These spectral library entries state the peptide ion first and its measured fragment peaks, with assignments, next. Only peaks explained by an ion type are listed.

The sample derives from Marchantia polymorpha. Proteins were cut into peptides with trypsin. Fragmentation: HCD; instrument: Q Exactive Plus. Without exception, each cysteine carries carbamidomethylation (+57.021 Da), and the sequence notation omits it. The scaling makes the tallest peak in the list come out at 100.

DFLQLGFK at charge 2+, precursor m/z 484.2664
{101.071, 3} = Imm-Q
{120.081, 31} = Imm-F
{129.102, 8} = y1-H2O
{130.086, 4} = y1-NH3
{147.112, 10} = y1
{214.154, 2} = int(LQ-CO)
{235.107, 100} = a2
{242.149, 10} = int(LQ)
{245.091, 3} = b2-H2O
{263.102, 24} = b2
{276.170, 2} = y2-H2O
{294.180, 6} = y2
{299.171, 2} = int(QLG)
{318.181, 1} = int(LGF)
{351.201, 18} = y3
{376.185, 3} = b3
{412.254, 2} = int(LQLG)
{464.285, 21} = y4
{575.317, 14} = y5-NH3
{592.343, 15} = y5
{705.427, 41} = y6
Posterior probability: 99%